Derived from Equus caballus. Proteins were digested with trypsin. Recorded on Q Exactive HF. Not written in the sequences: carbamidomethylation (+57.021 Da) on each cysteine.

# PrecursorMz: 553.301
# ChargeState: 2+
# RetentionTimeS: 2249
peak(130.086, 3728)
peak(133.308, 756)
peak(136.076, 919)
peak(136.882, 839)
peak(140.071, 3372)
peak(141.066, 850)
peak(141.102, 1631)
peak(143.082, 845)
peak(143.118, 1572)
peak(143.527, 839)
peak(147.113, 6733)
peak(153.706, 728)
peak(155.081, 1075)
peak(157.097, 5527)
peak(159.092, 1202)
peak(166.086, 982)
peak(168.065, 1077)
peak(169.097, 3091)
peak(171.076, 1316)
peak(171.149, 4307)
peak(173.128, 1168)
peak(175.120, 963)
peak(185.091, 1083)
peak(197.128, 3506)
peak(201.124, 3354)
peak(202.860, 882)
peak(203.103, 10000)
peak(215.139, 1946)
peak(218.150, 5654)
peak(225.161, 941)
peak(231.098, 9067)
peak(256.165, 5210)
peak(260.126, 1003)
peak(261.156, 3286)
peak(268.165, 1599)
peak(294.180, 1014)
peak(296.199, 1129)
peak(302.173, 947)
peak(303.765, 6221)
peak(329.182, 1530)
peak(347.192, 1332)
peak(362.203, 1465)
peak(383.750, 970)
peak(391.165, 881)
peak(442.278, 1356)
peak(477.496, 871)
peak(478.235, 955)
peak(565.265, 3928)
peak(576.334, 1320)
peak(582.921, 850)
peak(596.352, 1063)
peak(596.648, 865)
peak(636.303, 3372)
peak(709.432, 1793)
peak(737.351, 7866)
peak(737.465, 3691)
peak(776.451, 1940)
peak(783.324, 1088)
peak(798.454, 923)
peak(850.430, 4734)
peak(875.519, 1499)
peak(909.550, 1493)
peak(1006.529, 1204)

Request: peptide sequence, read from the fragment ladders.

Precursor (2+) at m/z 553.301: neutral mass 1104.587 Da.

y-ion ladder, read starting at the C-terminus, from H2O plus a proton (19.018):
y1 147.113: +128.095 = K
y2 218.150: +71.037 = A
y3 347.192: +129.042 = E
y4 478.235: +131.043 = M
y5 565.265: +87.030 = S
y6 636.303: +71.038 = A
y7 737.351: +101.048 = T
y8 850.430: +113.079 = L/I
y 1006.529: +156.099 = possibly R, or G + V (order not shown)
Step from the final y ion to the whole peptide (MH+): 99.07 = V

b series, N-terminal residue first, counted from a proton (1.007):
b 157.097: +156.090 = possibly R, or G + V (order not shown)
b 256.165: +99.068 = V

Between the cleavages of b 157.097 and y 1006.529, by the precursor mass: 57.02 = G

The assignment is VGVLTASMEAK, and calculation gives its mass as 1104.585 Da. The steps do not tell L from I, so the letters chosen there are not shown by the ladders.

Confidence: confident
Interpreted peaks: 130.086 (y1-NH3); 147.113 (y1); 157.097 (b2); 201.124 (y2-NH3); 218.150 (y2); 256.165 (b3); 260.126 (internal TAS); 329.182 (y3-H2O); 347.192 (y3); 391.165 (internal TASM); 478.235 (y4); 565.265 (y5); 636.303 (y6); 737.351 (y7); 850.430 (y8); 1006.529 (y10)